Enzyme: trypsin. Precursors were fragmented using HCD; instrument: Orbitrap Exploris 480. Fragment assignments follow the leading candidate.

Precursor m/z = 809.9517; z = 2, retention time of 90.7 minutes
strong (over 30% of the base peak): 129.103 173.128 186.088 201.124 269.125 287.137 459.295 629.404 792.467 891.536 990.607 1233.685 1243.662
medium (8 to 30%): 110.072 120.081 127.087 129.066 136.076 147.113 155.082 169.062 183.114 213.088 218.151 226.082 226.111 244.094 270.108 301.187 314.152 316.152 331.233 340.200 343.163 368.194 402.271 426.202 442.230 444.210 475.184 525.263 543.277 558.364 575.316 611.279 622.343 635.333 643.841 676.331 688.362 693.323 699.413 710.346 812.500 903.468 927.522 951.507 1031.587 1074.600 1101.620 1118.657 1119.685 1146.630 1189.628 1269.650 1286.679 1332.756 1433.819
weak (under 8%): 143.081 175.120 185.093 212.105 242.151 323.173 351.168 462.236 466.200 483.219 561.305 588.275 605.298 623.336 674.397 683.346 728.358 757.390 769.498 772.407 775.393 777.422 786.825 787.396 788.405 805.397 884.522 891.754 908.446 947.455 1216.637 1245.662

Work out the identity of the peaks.
147.113 = y1 +K, 218.151 = y2 +A, 331.233 = y3 +L, 402.271 = y4 +A, 459.295 = y5 +G, 558.364 = y6 +V, 629.404 = y7 +A, 792.467 = y8 +Y, 891.536 = y9 +V, 990.607 = y10 +V, 1118.657 = y11 +Q, 1233.685 = y12 +D, 1332.756 = y13 +V, 1433.819 = y14 +T, 186.088 = b2 +GQ, 287.137 = b3 +T, 728.358 = b7, 129.103 = y1-H2O, 201.124 = y2-NH3, 1101.620 = y11-NH3, 169.062 = b2-NH3, 269.125 = b3-H2O, 270.108 = b3-NH3, 368.194 = b4-H2O, 483.219 = b5-H2O, 611.279 = b6-H2O, 710.346 = b7-H2O, 129.066 = int(GA), 242.151 = int(GAL), 244.094 = int(DQ), 316.152 = int(TVD), 343.163 = int(VDQ), 442.230 = int(VDQV), 444.210 = int(QTVD), 136.076 = imm(Y)

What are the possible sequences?
GQTVDQVVYAVGALAK
ID confidence: 99%